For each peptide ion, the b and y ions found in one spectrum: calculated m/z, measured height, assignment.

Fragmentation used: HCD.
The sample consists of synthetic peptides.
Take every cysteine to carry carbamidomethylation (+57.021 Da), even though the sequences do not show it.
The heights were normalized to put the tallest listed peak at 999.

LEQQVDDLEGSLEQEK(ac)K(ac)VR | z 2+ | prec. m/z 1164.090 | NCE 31
175.119	220	y1
243.134	190	b2
274.187	170	y2
371.193	270	b3
444.293	230	y3
499.251	270	b4
598.320	140	b5
614.398	300	y4
713.346	40	b6
743.441	190	y5
828.373	80	b7
871.500	340	y6
941.457	50	b8
942.447	20	b16++
1000.542	350	y7
1070.500	30	b9
1113.626	260	y8
1200.658	250	y9
1257.680	999	y10
1386.722	579	y11
1499.806	250	y12
1614.833	160	y13
1729.860	340	y14
1828.929	90	y15
1956.987	10	y16

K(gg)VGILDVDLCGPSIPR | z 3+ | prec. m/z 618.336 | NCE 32
175.119	40	y1
272.172	310	y2
285.174	170	y5++
313.685	30	y6++
342.214	80	b2
370.719	20	b6++
385.256	50	y3
393.700	90	y7++
399.235	50	b3
420.253	10	b7++
450.242	20	y8++
472.288	120	y4
477.766	40	b8++
512.319	160	b4
569.341	460	y5
625.403	130	b5
626.362	999	y6
740.430	310	b6
786.393	799	y7
839.499	100	b7
899.477	140	y8
954.525	460	b8
1014.504	120	y9
1067.609	100	b9
1227.640	20	b10
1228.599	20	y11
1284.662	20	b11

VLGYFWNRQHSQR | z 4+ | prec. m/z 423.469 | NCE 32
175.119	180	y1
213.160	60	b2
219.114	30	y5+++
264.138	20	y4++
303.178	20	y2
371.188	20	y8+++
390.210	110	y3
406.218	40	y6++
420.211	100	y9+++
463.239	250	y7++
474.566	40	y10+++
493.573	40	y11+++
527.268	70	y4
556.279	749	y8++
629.813	999	y9++
655.327	50	y5
711.345	150	y10++
739.855	460	y11++

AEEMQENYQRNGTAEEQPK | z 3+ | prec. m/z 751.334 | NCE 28
201.087	739	b2
244.166	230	y2
330.130	509	b3
372.224	30	y3
461.170	100	b4
501.267	60	y4
565.283	220	y10++
589.229	60	b5
629.313	200	y11++
630.309	120	y5
701.346	200	y6
710.844	280	y12++
718.271	40	b6
725.804	20	b12++
767.866	440	y13++
776.328	40	b13++
802.394	70	y7
832.387	849	y14++
859.416	110	y8
896.416	999	y15++
961.937	829	y16++
973.458	70	y9
1026.458	909	y17++
1090.979	40	y18++